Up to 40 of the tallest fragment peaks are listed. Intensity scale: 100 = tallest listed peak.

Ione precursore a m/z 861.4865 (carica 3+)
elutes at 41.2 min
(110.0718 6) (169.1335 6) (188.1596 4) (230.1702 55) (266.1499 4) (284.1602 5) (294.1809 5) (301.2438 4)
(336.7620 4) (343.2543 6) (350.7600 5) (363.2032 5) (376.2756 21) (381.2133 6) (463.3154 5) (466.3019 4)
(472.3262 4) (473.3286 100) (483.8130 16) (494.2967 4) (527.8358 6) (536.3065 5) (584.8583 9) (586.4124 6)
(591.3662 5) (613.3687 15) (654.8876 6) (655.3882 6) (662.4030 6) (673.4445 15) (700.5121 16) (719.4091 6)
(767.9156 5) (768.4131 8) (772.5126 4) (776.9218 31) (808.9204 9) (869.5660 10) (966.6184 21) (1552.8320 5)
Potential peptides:
1. [+229.1629]-LK[+229.1629]PQENGM[+15.9949]EDPPVSLPK[+229.1629]: confident
Modifications: a TMT 6/10/11-plex tag on the N-terminus, a TMT 6/10/11-plex tag on K2, oxidation on M8 and a TMT 6/10/11-plex tag on K17 | Theoretical neutral mass: 2581.4394 Da | Intensity explained: 75% | Bond coverage: 13 of 16 | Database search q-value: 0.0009 | Protein match: Nucleolar protein 56 (Nop56, Q9D6Z1) | Residues: 484-500 | Stretches of unproven order: P3-Q4, M8-D10
Interpreted peaks:
whole tag 230.17
int. PVS-H2O 266.15
int. PVS 284.16
int. PPV 294.18
b1 343.25
b2++ 350.76
y1 376.28
int. PPVS 381.21
b4++ 463.32
y2 473.33
y7++ 483.81
int. PPVSL 494.30
b5++ 527.84
b6++ 584.86
y3 586.41
b7++ 613.37
y4 673.44
b2 700.51
y5 772.51
b10++ 808.92
y6 869.57
y7 966.62
b10-CH4SO 1552.83

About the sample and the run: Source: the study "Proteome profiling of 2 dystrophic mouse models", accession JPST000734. The sample was prepared from Mus musculus. Conditions of this sample: strain: C57BL/6 background; material: tibialis anterior muscle; health: mixed: healthy and Duchenne muscular dystrophy models; multiplexed genotypes: wild type, mdx, mdx52 (3 mice each); fraction: IEF fraction 66. Peptides were produced with trypsin as the protease. Instrument = Q Exactive; fragmentation = HCD.